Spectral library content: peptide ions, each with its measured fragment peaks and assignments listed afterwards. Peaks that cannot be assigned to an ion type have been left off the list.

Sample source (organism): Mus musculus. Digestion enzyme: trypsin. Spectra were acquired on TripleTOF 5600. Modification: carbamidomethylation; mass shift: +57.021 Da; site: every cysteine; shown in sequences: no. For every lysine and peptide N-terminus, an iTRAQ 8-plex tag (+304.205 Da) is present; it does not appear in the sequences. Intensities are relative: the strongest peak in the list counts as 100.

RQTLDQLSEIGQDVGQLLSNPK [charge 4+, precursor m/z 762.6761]
461.304	18 = b1
548.365	100 = y2
580.337	17 = b7^2
614.847	11 = b8-H2O^2
623.857	13 = b8^2
749.431	24 = y4
758.427	19 = prec-NH3^4
862.526	16 = y5
894.967	25 = b13^2
918.521	40 = b5
1046.588	48 = b6
1357.720	20 = b9-H2O
1375.735	67 = b9
1488.815	18 = b10
1770.917	13 = b13-H2O
ID confidence: 0.99

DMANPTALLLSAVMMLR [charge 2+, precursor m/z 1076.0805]
175.118	9 = y1
305.210	8 = whole tag
420.237	100 = b1
523.279	9 = a2
551.281	33 = b2
594.322	9 = a3
622.318	26 = b3
649.340	8 = y5
708.363	8 = a4
719.335	6 = b4-NH3
736.356	97 = b4
807.414	18 = y7
833.422	10 = b5
920.495	10 = y8
934.448	9 = b6
987.469	8 = b7-H2O
1005.487	11 = b7
1033.600	29 = y9
1146.663	13 = y10
1217.701	10 = y11
1231.667	8 = b9
1344.765	6 = b10
1398.785	7 = y13-NH3
1413.794	7 = b11-H2O
1415.826	75 = y13
ID confidence: 0.99

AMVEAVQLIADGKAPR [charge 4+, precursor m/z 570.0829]
102.055	21 = E immonium
175.119	17 = y1
272.174	15 = y2
305.212	45 = whole tag
376.249	43 = b1
479.298	22 = a2
507.289	100 = b2
509.798	14 = y7^2
606.362	79 = b3
622.885	29 = y9^2
678.390	23 = y10-NH3^2
686.916	14 = y10^2
735.395	76 = b4
806.433	50 = b5
832.542	24 = y5
1018.581	27 = y7
1131.690	14 = y8
1354.823	14 = y10-H2O
ID confidence: 0.99